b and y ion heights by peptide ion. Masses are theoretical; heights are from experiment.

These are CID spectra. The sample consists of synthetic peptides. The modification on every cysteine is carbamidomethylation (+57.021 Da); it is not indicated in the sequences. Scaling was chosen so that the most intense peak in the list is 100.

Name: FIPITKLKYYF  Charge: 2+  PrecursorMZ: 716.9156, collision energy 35
261.160 2 "b(2)", 329.150 2 "y(2)", 471.297 2 "b(4)", 481.771 3 "y(7)++", 492.213 1 "y(3)",
552.844 1 "b(9)++", 572.344 1 "b(5)", 586.839 100 "y(9)++", 620.308 10 "y(4)", 634.376 10 "b(10)++",
643.381 5 "y(10)++", 700.439 1 "b(6)", 733.392 1 "y(5)", 813.523 1 "b(7)", 861.487 1 "y(6)",
941.618 2 "b(8)", 962.535 11 "y(7)", 1104.682 1 "b(9)", 1172.671 9 "y(9)"

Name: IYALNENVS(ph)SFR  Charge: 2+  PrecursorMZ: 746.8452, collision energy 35
277.155 52 "b(2)", 322.187 9 "y(2)", 348.192 72 "b(3)", 409.219 22 "y(3)", 459.689 3 "y(7)++",
461.276 19 "b(4)", 516.711 6 "y(8)++", 573.253 11 "y(9)++", 575.319 23 "b(5)", 576.218 93 "y(4)",
608.772 40 "y(10)++", 675.286 23 "y(5)", 690.303 47 "y(11)++", 704.361 26 "b(6)", 789.329 57 "y(6)",
818.404 9 "b(7)", 917.473 28 "b(8)", 918.372 40 "y(7)", 1032.415 100 "y(8)", 1084.471 2 "b(9)",
1145.499 44 "y(9)", 1216.536 65 "y(10)", 1318.572 3 "b(11)"

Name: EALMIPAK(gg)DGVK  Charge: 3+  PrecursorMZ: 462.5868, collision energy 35
303.203 1 "y(3)", 330.687 2 "y(5)++", 366.206 1 "y(6)++", 414.732 100 "y(7)++", 418.230 3 "y(4)",
445.212 1 "b(4)", 471.274 89 "y(8)++", 536.795 15 "y(9)++", 542.279 1 "b(9)++", 593.337 4 "y(10)++",
828.457 2 "y(7)"

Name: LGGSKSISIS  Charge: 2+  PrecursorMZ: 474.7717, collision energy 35
171.113 8 "b(2)", 219.134 16 "y(2)", 228.134 3 "b(3)", 306.166 8 "y(3)", 315.166 5 "b(4)",
361.208 3 "y(7)++", 365.708 12 "b(8)++", 389.719 7 "y(8)++", 418.230 7 "y(9)++", 419.250 4 "y(4)",
422.250 84 "b(9)++", 443.261 18 "b(5)", 506.282 1 "y(5)", 530.293 5 "b(6)", 634.377 7 "y(6)",
643.377 32 "b(7)", 721.409 4 "y(7)", 730.409 100 "b(8)", 778.430 22 "y(8)", 835.452 14 "y(9)",
843.493 67 "b(9)"

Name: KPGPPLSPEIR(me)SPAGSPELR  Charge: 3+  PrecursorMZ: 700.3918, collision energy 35
209.126 2 "y(3)++", 226.155 4 "b(2)", 288.203 23 "y(2)", 413.725 1 "y(8)++", 452.250 2 "b(9)++",
457.241 2 "y(9)++", 514.298 2 "y(4)", 542.299 1 "y(10)++", 590.366 4 "b(6)", 593.851 4 "b(11)++",
598.841 100 "y(11)++", 601.330 2 "y(5)", 637.367 4 "b(12)++", 658.352 3 "y(6)", 663.362 3 "y(12)++",
677.398 3 "b(7)", 685.893 5 "b(13)++", 711.889 7 "y(13)++", 729.389 2 "y(7)", 749.922 2 "b(15)++",
755.405 9 "y(14)++", 793.438 3 "b(16)++", 811.947 4 "y(15)++", 826.442 8 "y(8)", 841.965 2 "b(17)++",
860.473 27 "y(16)++", 903.493 32 "b(9)", 906.486 71 "b(18)++", 908.999 45 "y(17)++", 913.474 5 "y(9)",
937.510 56 "y(18)++", 963.028 8 "b(19)++", 986.037 31 "y(19)++", 1016.578 1 "b(10)"

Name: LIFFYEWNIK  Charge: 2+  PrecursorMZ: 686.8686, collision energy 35
227.175 18 "b(2)", 260.197 2 "y(2)", 374.240 28 "y(3)", 426.716 1 "y(6)++", 521.312 11 "b(4)",
560.319 19 "y(4)", 573.785 57 "y(8)++", 630.327 2 "y(9)++", 813.418 12 "b(6)", 852.425 50 "y(6)",
999.493 45 "y(7)", 1113.540 3 "b(8)", 1146.562 100 "y(8)", 1226.625 8 "b(9)"

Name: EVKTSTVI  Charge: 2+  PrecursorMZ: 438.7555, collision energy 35
132.102 88 "y(1)", 229.118 18 "b(2)", 231.170 29 "y(2)", 323.674 12 "b(6)++", 324.700 6 "y(6)++",
332.218 12 "y(3)", 357.213 18 "b(3)", 373.208 100 "b(7)++", 374.234 29 "y(7)++", 419.250 41 "y(4)",
646.341 12 "b(6)", 648.393 18 "y(6)", 745.409 82 "b(7)", 747.461 12 "y(7)"

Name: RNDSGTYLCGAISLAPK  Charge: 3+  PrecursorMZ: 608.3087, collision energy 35
244.166 16 "y(2)", 258.163 1 "y(5)++", 314.705 2 "y(6)++", 315.203 14 "y(3)", 316.143 2 "b(6)++",
386.178 2 "b(3)", 397.675 4 "b(7)++", 428.287 8 "y(4)", 454.217 8 "b(8)++", 458.750 7 "y(9)++",
473.210 2 "b(4)", 515.319 24 "y(5)", 530.232 4 "b(5)", 534.232 16 "b(9)++", 562.743 5 "b(10)++",
596.823 16 "y(11)++", 598.262 26 "b(11)++", 628.403 20 "y(6)", 631.279 4 "b(6)", 654.804 20 "b(12)++",
675.858 3 "y(13)++", 698.320 15 "b(13)++", 699.440 12 "y(7)", 719.374 1 "y(14)++", 754.862 35 "b(14)++",
756.461 22 "y(8)", 776.887 5 "y(15)++", 790.380 100 "b(15)++", 794.343 13 "b(7)", 833.909 4 "y(16)++",
838.907 14 "b(16)++", 907.427 5 "b(8)", 916.492 10 "y(9)", 1029.576 2 "y(10)", 1195.516 1 "b(11)"

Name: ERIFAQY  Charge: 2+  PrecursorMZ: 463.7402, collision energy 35
182.081 62 "y(1)", 286.151 5 "b(2)", 309.174 1 "b(5)++", 310.140 11 "y(2)", 373.203 33 "b(6)++",
381.177 12 "y(3)", 399.235 5 "b(3)", 528.245 10 "y(4)", 546.303 16 "b(4)", 617.341 20 "b(5)",
641.329 5 "y(5)", 745.399 100 "b(6)"

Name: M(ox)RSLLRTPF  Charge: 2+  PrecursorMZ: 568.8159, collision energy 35
263.139 56 "y(2)", 364.187 33 "y(3)", 387.226 44 "b(6)++", 437.750 44 "b(7)++", 486.276 39 "b(8)++",
495.298 100 "y(8)++", 520.288 17 "y(4)", 617.344 11 "b(5)", 633.372 17 "y(5)", 746.456 17 "y(6)",
833.488 61 "y(7)"

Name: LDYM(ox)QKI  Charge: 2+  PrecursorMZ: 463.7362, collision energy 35
132.102 2 "y(1)", 229.118 44 "b(2)", 260.197 6 "y(2)", 349.681 27 "y(5)++", 388.255 12 "y(3)",
392.182 7 "b(3)", 398.189 72 "b(6)++", 407.194 21 "y(6)++", 535.291 16 "y(4)", 539.217 13 "b(4)",
667.276 15 "b(5)", 698.354 100 "y(5)", 795.371 37 "b(6)", 813.381 33 "y(6)"

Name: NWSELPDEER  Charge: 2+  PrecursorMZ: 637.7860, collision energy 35
301.130 33 "b(2)", 304.162 4 "y(2)", 388.162 5 "b(3)", 433.204 5 "y(3)", 517.204 11 "b(4)",
548.231 1 "y(4)", 580.765 9 "y(9)++", 630.288 18 "b(5)", 645.284 60 "y(5)", 758.368 35 "y(6)",
887.411 24 "y(7)", 971.411 2 "b(8)", 974.443 100 "y(8)", 1100.453 1 "b(9)", 1160.522 2 "y(9)"